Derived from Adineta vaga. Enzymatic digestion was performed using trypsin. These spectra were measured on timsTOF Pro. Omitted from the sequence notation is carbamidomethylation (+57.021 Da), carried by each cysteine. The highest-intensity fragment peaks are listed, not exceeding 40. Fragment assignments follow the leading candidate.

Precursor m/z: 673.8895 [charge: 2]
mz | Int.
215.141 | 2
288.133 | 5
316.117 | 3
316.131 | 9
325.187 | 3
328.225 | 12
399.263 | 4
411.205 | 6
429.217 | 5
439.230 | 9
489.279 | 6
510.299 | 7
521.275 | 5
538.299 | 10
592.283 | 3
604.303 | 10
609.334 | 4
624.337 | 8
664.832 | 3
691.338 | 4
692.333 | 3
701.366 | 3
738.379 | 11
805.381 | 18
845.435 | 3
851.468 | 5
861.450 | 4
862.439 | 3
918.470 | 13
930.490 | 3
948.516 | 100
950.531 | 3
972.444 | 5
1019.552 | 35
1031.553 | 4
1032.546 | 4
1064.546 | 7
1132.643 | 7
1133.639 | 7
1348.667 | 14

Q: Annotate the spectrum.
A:
b2	215.141
PIN internal	325.187
b3	328.225
b4	399.263
PINN internal	439.230
y4	510.299
PINNV internal	538.299
y5	624.337
PINNVY internal	701.366
y6	738.379
y7	851.468
y8-H2O	930.490
y8	948.516
y9	1019.552
y10	1132.643
y10 isotope	1133.639

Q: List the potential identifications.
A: TLLAPINNVYTK (0.99)

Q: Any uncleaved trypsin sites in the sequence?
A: It has none.